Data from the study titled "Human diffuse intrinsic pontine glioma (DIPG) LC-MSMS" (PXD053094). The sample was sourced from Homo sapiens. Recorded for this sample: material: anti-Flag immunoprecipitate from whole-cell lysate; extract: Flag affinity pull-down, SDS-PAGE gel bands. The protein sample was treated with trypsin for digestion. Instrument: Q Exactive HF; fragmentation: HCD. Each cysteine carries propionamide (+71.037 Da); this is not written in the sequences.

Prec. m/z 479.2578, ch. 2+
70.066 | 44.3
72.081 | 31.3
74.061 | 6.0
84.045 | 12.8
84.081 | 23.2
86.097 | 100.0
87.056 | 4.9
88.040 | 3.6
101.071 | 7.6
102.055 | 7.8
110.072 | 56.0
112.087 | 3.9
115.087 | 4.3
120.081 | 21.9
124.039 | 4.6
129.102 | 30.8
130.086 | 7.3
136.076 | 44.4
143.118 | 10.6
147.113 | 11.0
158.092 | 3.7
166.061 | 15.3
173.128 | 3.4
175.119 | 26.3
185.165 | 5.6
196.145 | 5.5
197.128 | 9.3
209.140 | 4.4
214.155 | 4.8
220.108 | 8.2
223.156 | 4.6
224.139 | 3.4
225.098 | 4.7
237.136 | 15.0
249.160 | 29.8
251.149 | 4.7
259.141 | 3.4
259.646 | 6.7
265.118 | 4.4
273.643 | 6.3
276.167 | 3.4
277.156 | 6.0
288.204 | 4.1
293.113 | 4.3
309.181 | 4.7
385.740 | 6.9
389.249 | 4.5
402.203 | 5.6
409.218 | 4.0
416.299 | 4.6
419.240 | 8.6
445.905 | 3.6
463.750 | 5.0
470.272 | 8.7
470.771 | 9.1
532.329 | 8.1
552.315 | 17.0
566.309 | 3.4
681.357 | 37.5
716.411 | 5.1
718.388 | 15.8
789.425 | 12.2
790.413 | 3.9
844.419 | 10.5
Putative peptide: LYEYITR
Confidence: confident
PTMs: none; Formula: C45H68N10O13; Calculated monoisotopic mass: 956.4967 Da; Error: +4.5 ppm; Share of listed intensity explained: 40%; Bonds covered: 6 of 6; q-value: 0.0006; Protein match: DNA topoisomerase 3-beta-1 (TOP3B, O95985); Location: 408-414; Taxon: Homo sapiens
Peak assignments:
mz,ion
86.097,L/I immonium
136.076,Y immonium
681.357,y5
249.160,a2
175.119,y1
552.315,y4
84.045,E-H2O immonium
844.419,y6
102.055,E immonium
74.061,T immonium
277.156,b2
389.249,y3
112.087,R-NH3 immonium
158.092,y1-NH3
276.167,y2
259.141,b2-H2O